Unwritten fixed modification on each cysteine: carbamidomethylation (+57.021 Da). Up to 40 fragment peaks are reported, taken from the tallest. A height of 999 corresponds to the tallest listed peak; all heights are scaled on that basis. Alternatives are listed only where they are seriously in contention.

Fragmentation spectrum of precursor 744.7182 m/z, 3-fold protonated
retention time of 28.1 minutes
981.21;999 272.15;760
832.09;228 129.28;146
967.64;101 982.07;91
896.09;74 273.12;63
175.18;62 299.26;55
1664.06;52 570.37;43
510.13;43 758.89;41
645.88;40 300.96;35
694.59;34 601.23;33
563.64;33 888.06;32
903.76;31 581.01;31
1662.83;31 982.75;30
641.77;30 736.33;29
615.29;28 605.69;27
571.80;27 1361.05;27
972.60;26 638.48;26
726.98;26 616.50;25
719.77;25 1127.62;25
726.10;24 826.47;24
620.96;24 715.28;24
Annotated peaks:
175.18  y1+
272.15  y2+
826.47  y16++
967.64  y19++
299.26  b3+
638.48  b7+
758.89  b16++
888.06  b18++
981.21  b20++
Putative IDs:
1) VAKPQGGPVGGPISDREEADPR 90%
PTMs: none; Chemical formula: C94H154N30O33; Monoisotopic mass: 2231.1295 Da; Matched intensity: 60%; Backbone bonds with an ion: 7 of 21; Order not shown by the fragments: V1-K3, P4-G6, P8-R16, A19-D20

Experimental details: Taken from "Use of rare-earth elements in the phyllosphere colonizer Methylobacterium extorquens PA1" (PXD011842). Sample species: Methylorubrum extorquens PA1. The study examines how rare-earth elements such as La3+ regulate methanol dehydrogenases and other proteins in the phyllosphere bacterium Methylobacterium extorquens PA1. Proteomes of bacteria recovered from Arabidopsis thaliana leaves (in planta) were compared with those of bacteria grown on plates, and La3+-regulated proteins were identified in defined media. Experimental condition: strain: PA1; material: bacterial cells. The proteins were cleaved with trypsin. Instrument = Orbitrap Fusion; fragmentation = HCD. Fragment m/z values are accurate only to about 0.5.